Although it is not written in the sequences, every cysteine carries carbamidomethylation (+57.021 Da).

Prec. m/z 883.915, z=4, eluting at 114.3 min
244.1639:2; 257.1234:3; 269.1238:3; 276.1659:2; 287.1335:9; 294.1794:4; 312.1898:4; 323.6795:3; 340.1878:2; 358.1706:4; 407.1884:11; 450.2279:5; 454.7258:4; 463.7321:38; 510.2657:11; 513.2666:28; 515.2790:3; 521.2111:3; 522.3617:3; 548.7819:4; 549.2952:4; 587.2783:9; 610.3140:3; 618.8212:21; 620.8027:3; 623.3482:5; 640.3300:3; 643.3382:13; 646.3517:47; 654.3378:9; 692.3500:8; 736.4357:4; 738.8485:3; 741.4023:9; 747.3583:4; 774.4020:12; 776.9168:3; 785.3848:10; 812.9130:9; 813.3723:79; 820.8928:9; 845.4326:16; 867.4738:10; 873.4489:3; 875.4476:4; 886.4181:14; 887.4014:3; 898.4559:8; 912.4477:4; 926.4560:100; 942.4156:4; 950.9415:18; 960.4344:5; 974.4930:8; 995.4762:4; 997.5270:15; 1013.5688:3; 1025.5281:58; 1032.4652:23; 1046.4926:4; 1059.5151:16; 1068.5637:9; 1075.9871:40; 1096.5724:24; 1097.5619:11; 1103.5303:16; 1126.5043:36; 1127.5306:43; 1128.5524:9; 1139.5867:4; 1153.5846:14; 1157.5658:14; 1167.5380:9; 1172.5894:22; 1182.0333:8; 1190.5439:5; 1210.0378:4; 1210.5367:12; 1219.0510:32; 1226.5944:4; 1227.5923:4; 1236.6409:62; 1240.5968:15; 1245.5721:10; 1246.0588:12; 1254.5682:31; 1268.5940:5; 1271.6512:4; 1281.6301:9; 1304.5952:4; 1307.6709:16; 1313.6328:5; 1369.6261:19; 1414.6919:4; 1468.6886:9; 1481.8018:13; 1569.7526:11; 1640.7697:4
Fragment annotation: y2 +TR (276.17) | y4 +SS (450.23) | y5 +V (549.30) | y6 +P (646.35) | y6^2+ (323.68) | y7 +Q (774.40) | y8 +A (845.43) | y9 +E (974.49) | y10 +E (1103.53) | y11 +H (1240.60) | y11^2+ (620.80) | y12 +E (1369.63) | y13 +V (1468.69) | y14 +T (1569.75) | y14^2+ (785.38) | y15 +A (1640.77) | y15^2+ (820.89) | y16^2+ +M (886.42) | y17^2+ +E (950.94) | y18^2+ +Y (1032.47) | y19^2+ +S (1075.99) | y20^2+ +T (1126.50) | y21^2+ +Q (1190.54) | y22^2+ +G (1219.05) | y23^2+ +A (1254.57) | b5 (587.28) | b7 +PE (813.37) | b7^2+ (407.19) | b8 +L (926.46) | b8^2+ (463.73) | b9 +V (1025.53) | b9^2+ (513.27) | b10 +A (1096.57) | b10^2+ (548.78) | b11 +G (1153.58) | b12 +Q (1281.63) | b27^3+ (995.48) | y17-NH3^2+ (942.42) | y21-NH3^2+ (1182.03) | y22-H2O^2+ (1210.04) | y22-NH3^2+ (1210.54) | y23-H2O^2+ (1245.57) | y23-NH3^2+ (1246.06) | b8-H2O^2+ (454.73) | a9 (997.53) | a10 (1068.56) | int AGQ (257.12) | int GQT-H2O (269.12) | int GQT (287.13) | int PEL (340.19) | int AGQT (358.17)
Candidate: LRDDSPELVAGQTSYEMATVEHEEAQPVSSTR 99%
Modified residues: none; Chemical formula: C147H234N42O57S; Explained intensity: 68%; Backbone bonds with an ion: 24 of 31; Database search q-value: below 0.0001; Taxon: Pseudomonas aeruginosa; Neutral mass: 3531.631 Da; Order not shown by the fragments: L1-S5, P6-E7, T31-R32

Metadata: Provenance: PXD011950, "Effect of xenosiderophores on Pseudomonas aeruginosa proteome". Sample: Pseudomonas aeruginosa PAO1. Recorded for this sample: strain: PAO1; material: cell lysate; medium: iron-starvation medium. Proteolysis was carried out with trypsin. Note that the instrument was Q Exactive.